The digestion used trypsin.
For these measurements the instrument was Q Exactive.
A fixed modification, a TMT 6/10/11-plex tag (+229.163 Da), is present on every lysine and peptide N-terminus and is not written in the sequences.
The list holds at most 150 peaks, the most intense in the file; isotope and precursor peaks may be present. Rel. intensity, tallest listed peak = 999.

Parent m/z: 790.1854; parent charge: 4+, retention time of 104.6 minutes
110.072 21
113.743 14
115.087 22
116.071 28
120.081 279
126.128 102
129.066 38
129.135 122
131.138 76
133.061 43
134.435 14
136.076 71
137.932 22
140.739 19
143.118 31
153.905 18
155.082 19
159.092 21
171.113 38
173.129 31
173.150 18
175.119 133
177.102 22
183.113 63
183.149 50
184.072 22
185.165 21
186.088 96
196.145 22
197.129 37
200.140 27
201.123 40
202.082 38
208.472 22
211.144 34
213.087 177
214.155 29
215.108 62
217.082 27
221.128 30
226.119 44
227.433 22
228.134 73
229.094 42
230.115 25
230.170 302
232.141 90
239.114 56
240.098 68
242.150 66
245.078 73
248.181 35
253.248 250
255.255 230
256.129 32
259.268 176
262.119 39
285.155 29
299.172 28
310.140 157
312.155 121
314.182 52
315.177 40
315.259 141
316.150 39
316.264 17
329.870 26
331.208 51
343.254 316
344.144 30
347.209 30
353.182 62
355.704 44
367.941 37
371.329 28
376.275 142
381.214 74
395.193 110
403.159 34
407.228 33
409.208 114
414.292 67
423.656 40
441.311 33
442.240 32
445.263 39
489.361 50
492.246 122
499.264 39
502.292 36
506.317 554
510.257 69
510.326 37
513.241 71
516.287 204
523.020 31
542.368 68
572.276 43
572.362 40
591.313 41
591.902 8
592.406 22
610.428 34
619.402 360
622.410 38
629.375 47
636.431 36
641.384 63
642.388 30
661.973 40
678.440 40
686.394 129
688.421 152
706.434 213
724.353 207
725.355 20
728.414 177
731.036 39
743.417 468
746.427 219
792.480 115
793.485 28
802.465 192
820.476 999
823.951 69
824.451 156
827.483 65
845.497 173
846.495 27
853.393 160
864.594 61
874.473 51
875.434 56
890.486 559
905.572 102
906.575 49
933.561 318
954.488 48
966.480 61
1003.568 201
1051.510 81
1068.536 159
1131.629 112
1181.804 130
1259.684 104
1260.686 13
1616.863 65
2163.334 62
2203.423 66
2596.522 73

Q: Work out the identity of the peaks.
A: F immonium (120.081), reporter (126.128), reporter (129.135), reporter (131.138), Y immonium (136.076), int GI-CO (143.118), int GI (171.113), int IS-CO (173.129), y1 (175.119), int IS-H2O (183.113), int LP-CO (183.149), int SN-H2O (184.072), int GQ (186.088), int NL-CO (200.140), int IS (201.123), int SN (202.082), int LP (211.144), int PD (213.087), int LQ-CO (214.155), int DE-CO (217.082), int NL (228.134), intact tag (230.170), y2 (232.141), int LQ (242.150), int DE (245.078), int FGG (262.119), int GQV (285.155), int IGQ (299.172), int PPD (310.140), int PDV (312.155), y3-NH3 (314.182), a1 (315.259), int DVT (316.150), a1+i (316.264), y3 (331.208), b1 (343.254), int VDE (344.144), int PPDV (409.208), y4-NH3 (442.240), y5-NH3 (499.264), y10^2 (502.292), b2 (506.317), int PPDVT (510.257), y5 (516.287), b3 (619.402), y6 (629.375), a4 (678.440), y7 (686.394), b4-H2O (688.421), b4 (706.434), y8 (743.417), a5 (792.480), a5+i (793.485), b5-H2O (802.465), b5 (820.476), y9 (890.486), a6 (905.572), a6+i (906.575), b6 (933.561), y10 (1003.568), y11 (1131.629), y12 (1259.684), y12+i (1260.686)

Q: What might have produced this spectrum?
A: IYISNLPPDVTVDELQQLFGGIGQVGR, 0.99

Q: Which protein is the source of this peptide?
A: Transcription initiation factor TFIID subunit 15b (KIW84_054385, A0A9D5AI85, Pisum sativum), residues 356 to 382.